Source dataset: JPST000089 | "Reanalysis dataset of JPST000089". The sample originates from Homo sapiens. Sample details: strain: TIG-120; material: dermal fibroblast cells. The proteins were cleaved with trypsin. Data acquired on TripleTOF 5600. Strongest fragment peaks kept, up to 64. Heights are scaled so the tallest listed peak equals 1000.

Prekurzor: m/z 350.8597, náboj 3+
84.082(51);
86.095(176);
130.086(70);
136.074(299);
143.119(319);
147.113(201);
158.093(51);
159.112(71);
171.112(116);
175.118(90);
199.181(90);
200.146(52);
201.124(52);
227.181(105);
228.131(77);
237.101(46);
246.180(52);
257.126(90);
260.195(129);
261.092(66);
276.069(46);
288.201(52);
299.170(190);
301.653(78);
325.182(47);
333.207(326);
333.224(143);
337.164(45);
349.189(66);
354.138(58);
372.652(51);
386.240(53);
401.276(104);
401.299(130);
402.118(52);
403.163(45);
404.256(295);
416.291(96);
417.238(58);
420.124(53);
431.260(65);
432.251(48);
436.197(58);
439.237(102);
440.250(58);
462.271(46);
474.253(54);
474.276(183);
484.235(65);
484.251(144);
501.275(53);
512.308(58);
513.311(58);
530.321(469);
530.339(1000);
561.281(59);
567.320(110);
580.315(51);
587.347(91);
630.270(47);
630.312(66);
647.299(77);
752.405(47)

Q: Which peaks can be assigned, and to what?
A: y1 147.113, y2 246.180, y3 333.207, y4 404.256, y5 567.320, y7 752.405, b2 228.131, b3 299.170, b5 484.251, y1-NH3 130.086, y4-H2O 386.240, int NAA 257.126, K-NH3 immonium 84.082, L/I immonium 86.095, Y immonium 136.074

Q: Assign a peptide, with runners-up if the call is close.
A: INAANYASVK (probable)

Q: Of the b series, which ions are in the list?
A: b2, b3 and b5.

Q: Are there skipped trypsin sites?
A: Count: 0.

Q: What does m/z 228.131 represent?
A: m/z 228.131 is due to b2, that is, the first 2 residues (IN), charge 1+.